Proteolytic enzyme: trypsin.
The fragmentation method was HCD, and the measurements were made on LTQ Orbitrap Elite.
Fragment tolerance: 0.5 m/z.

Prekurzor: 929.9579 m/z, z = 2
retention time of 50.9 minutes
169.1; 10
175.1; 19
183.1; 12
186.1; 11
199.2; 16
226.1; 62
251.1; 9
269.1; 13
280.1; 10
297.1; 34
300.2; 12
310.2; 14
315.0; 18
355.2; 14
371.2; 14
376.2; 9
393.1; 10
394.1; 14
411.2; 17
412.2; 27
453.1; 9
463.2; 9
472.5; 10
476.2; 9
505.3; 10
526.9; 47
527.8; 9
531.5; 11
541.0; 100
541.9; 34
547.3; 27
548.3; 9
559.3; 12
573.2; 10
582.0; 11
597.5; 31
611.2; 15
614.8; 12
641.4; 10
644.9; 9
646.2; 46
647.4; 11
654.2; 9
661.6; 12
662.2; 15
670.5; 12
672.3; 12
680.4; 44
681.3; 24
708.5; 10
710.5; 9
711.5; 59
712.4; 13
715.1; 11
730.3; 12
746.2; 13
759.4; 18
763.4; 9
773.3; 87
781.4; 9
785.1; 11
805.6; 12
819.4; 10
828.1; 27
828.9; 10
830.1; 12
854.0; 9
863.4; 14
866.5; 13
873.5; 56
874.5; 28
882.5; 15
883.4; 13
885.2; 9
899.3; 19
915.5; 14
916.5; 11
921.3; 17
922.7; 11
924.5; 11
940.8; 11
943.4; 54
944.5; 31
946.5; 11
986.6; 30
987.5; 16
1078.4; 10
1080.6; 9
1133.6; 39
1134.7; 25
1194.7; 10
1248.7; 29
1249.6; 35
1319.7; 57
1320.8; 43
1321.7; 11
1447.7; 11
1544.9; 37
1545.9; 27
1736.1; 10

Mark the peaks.
169.1 -> b2-18, 175.1 -> y1, 297.1 -> b3-18, 412.2 -> b4, 476.2 -> y3, 547.3 -> y4, 548.3 -> y4 13C, 759.4 -> y6, 773.3 -> y13^2, 873.5 -> y7, 874.5 -> y7 13C, 921.3 -> prec-18^2, 986.6 -> y8, 987.5 -> y8 13C, 1133.6 -> y9, 1134.7 -> y9 13C, 1248.7 -> y10, 1319.7 -> y11, 1320.8 -> y11 13C, 1447.7 -> y12, 1544.9 -> y13, 1545.9 -> y13 13C

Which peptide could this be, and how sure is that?
EGQPQADFINIVAWDR
Reliability: very strong
Other candidates: none

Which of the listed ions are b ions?
b4.